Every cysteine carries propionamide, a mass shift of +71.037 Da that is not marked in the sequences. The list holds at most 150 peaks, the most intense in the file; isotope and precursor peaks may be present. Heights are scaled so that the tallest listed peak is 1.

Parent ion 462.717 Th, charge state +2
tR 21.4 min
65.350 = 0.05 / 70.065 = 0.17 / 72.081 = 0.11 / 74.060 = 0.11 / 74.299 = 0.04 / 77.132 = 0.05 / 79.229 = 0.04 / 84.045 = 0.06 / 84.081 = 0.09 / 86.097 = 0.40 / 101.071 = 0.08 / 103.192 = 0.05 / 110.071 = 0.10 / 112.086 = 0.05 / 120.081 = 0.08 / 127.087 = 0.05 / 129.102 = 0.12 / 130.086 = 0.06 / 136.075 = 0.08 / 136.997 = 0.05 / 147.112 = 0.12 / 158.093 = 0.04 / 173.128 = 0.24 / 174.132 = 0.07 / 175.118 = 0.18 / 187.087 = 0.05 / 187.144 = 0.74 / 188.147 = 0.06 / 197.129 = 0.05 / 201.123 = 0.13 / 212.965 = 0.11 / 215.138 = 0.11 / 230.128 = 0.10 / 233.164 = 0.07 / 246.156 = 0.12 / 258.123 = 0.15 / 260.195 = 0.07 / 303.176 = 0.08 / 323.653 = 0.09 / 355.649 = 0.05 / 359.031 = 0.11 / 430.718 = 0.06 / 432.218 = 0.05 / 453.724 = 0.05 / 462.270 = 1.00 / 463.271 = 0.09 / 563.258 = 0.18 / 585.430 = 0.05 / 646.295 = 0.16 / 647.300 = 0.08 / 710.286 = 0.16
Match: TLM[+15.9949]MEQR
Conf.: 95%
Other candidates: -
PTMs: oxidation on M3
Monoisotopic mass: 923.4205 Da
Intensity explained: 43%
Bonds covered: 5 of 6
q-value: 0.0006
Observed mass: 923.419 Da
Order not shown by the fragments: T1-L2
Labelled peaks: 175.118: y1, 303.176: y2, 432.218: y3, 563.258: y4, 710.286: y5, 355.649: y5^2, 215.138: b2, 158.093: y1-NH3, 646.295: y5-CH4SO, 323.653: y5-CH4SO^2, 197.129: b2-H2O, 74.060: a1, 187.144: a2, 430.718: parent-CH4SO^2, 84.045: imm. E-H2O, 86.097: imm. L/I, 101.071: imm. Q, 112.086: imm. R-NH3, 188.147: a2+i, 647.300: y5-CH4SO+i

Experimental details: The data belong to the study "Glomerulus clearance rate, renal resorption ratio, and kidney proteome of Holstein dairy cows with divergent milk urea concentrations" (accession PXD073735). Species of origin: Bos taurus. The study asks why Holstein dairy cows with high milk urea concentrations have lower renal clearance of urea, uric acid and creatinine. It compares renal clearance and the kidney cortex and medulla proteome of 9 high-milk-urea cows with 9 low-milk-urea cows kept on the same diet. enzyme=trypsin. Instrument of acquisition: Q Exactive HF.